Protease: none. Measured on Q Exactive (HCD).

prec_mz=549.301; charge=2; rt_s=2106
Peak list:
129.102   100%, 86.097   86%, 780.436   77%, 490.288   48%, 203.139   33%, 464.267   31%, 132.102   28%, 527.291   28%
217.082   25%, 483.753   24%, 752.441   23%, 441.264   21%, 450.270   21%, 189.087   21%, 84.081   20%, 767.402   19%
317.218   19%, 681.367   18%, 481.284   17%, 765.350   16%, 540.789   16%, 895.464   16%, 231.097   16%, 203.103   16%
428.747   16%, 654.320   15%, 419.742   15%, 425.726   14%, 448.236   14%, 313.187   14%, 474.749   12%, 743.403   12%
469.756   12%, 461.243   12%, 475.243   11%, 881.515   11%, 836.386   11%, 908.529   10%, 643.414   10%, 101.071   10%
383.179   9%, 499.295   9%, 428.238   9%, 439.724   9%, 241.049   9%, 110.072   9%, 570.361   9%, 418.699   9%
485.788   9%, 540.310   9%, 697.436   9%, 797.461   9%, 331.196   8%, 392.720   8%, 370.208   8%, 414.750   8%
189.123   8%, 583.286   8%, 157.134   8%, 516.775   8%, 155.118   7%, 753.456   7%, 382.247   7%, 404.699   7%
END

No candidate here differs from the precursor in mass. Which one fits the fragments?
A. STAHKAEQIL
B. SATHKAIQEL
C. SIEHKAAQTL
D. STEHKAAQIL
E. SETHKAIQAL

Answer: E
Matches (b and y ions) = 4 for A, 3 for B, 2 for C, 6 for D and 13 for E.

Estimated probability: 99%
Peak annotations: imm. L/I 86.097, y2 203.139, y1 132.102, b2 217.082, b9++ 483.753, y8++ 441.264, a2 189.087, imm. K-NH3 84.081, b7 767.402, precursor-NH3++ 540.789, b8 895.464, b6 654.320, b8++ 448.236, y3-H2O 313.187, b9-H2O++ 474.749, b9-NH3++ 475.243, y8 881.515, y6 643.414, imm. Q 101.071, b8-NH3++ 439.724, imm. H 110.072, y3 331.196, b5 583.286